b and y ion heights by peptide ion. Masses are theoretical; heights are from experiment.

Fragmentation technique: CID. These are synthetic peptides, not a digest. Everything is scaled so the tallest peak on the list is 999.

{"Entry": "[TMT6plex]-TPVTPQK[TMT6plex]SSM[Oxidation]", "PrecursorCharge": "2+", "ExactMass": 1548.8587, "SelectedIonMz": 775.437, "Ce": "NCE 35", "peaks": {"331.218": [777, "b1"], "527.339": [222, "b3"], "605.882": [333, "b7++"], "610.331": [555, "y9++"], "628.387": [555, "b4"], "649.398": [222, "b8++"], "692.914": [555, "b9++"], "697.375": [111, "y4"], "922.487": [555, "y6"], "1023.534": [222, "y7"], "1219.655": [999, "y9"]}}

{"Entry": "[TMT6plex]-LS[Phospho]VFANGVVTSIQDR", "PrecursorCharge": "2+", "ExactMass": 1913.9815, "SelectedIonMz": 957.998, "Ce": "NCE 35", "peaks": {"343.254": [140, "b1"], "418.204": [50, "y3"], "459.256": [40, "y8++"], "487.767": [20, "y9++"], "510.253": [90, "b2"], "531.289": [50, "y4"], "544.788": [10, "y10++"], "580.307": [10, "y11++"], "609.321": [60, "b3"], "618.321": [140, "y5"], "653.841": [20, "y12++"], "703.375": [40, "y13++"], "719.368": [310, "y6"], "756.389": [240, "b4"], "786.875": [30, "y14++"], "818.437": [350, "y7"], "827.427": [230, "b5"], "917.505": [999, "y8"], "941.469": [260, "b6"], "974.527": [260, "y9"], "998.491": [50, "b7"], "1088.569": [340, "y10"], "1097.559": [180, "b8"], "1159.607": [390, "y11"], "1196.628": [180, "b9"], "1297.675": [20, "b10"], "1306.675": [599, "y12"], "1384.708": [20, "b11"], "1405.743": [360, "y13"], "1572.742": [70, "y14"], "1625.850": [40, "b13"], "1740.877": [150, "b14"]}}

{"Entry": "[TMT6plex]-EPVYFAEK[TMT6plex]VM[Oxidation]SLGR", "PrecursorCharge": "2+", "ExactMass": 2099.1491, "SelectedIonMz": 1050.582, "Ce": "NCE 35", "peaks": {"359.213": [222, "b1"], "718.397": [111, "b4"], "865.466": [111, "b5"], "871.479": [999, "y13++"], "936.503": [111, "b6"], "1035.618": [222, "y7"], "1065.545": [111, "b7"], "1741.951": [444, "y13"]}}

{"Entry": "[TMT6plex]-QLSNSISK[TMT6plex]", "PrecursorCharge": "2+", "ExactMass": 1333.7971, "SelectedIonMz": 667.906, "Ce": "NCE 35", "peaks": {"358.229": [688, "b1"], "376.276": [405, "y1"], "463.308": [661, "y2"], "471.313": [378, "b2"], "489.295": [40, "y7++"], "558.345": [257, "b3"], "576.392": [243, "y3"], "663.424": [122, "y4"], "672.388": [67, "b4"], "759.420": [297, "b5"], "777.467": [243, "y5"], "864.499": [864, "y6"], "872.504": [283, "b6"], "959.536": [338, "b7"], "977.583": [999, "y7"]}}

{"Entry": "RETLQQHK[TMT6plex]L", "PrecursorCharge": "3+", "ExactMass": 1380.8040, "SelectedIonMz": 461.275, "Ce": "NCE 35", "peaks": {"313.713": [392, "y3++"], "314.674": [250, "b5++"], "377.742": [71, "y4++"], "378.704": [71, "b6++"], "387.199": [107, "b3"], "441.772": [71, "y5++"], "447.233": [999, "b7++"], "489.360": [999, "y2"], "498.314": [36, "y6++"], "500.283": [321, "b4"], "548.837": [71, "y7++"], "613.359": [178, "y8++"], "626.419": [500, "y3"], "628.341": [500, "b5"], "754.477": [71, "y4"], "756.400": [464, "b6"]}}

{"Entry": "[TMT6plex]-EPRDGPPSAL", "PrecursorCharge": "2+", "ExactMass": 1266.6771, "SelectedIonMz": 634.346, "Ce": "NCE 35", "peaks": {"359.213": [460, "b1"], "387.224": [60, "y4"], "392.711": [110, "b5++"], "441.238": [50, "b6++"], "455.243": [10, "y9++"], "456.266": [10, "b2"], "484.277": [190, "y5"], "489.764": [100, "b7++"], "533.280": [210, "b8++"], "541.298": [220, "y6"], "568.799": [400, "b9++"], "612.367": [60, "b3"], "656.325": [10, "y7"], "727.394": [669, "b4"], "784.415": [110, "b5"], "812.426": [10, "y8"], "909.479": [999, "y9"], "1065.553": [10, "b8"]}}

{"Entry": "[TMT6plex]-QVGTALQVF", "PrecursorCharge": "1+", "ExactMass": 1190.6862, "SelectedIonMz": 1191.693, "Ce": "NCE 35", "peaks": {"358.229": [30, "b1"], "457.297": [60, "b2"], "514.319": [40, "b3"], "615.366": [100, "b4"], "686.403": [200, "b5"], "799.488": [280, "b6"], "834.472": [20, "y8"], "927.546": [689, "b7"], "1026.615": [999, "b8"]}}